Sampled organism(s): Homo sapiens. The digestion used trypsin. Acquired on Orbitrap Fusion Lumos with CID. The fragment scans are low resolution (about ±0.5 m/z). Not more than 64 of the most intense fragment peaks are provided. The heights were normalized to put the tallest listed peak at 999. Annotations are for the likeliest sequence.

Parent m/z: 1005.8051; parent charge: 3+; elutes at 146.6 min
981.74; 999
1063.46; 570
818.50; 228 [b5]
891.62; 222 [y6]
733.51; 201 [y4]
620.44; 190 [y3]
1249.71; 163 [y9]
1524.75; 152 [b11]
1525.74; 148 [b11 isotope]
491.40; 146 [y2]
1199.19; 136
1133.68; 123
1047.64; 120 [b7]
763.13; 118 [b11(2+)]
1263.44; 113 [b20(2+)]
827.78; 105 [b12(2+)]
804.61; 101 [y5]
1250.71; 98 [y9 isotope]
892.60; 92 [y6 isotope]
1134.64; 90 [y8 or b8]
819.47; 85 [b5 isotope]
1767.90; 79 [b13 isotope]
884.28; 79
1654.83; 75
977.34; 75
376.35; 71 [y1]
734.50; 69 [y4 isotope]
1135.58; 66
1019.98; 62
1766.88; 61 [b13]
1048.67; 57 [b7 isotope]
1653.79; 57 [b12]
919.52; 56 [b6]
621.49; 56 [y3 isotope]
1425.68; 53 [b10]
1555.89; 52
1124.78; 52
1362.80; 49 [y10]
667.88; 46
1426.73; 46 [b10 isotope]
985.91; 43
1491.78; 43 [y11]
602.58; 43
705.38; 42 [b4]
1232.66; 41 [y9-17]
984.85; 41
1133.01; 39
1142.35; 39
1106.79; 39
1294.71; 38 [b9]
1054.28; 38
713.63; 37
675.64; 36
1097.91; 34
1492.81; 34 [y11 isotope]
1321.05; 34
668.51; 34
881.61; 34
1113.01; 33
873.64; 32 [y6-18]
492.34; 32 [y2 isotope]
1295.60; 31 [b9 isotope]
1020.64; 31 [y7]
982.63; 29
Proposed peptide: (tmt)-NDMDITQSC(cam)MVEIDNESALEDK(tmt)
Match probability: 0.99
Competing matches: none
Modified residues: a TMT 6/10/11-plex tag on the N-terminus, carbamidomethylation on C9 and a TMT 6/10/11-plex tag on K22 | Chemical formula: C117[13C]8H205N29[15N]2O48S3 | Bonds covered: 16 of 21 | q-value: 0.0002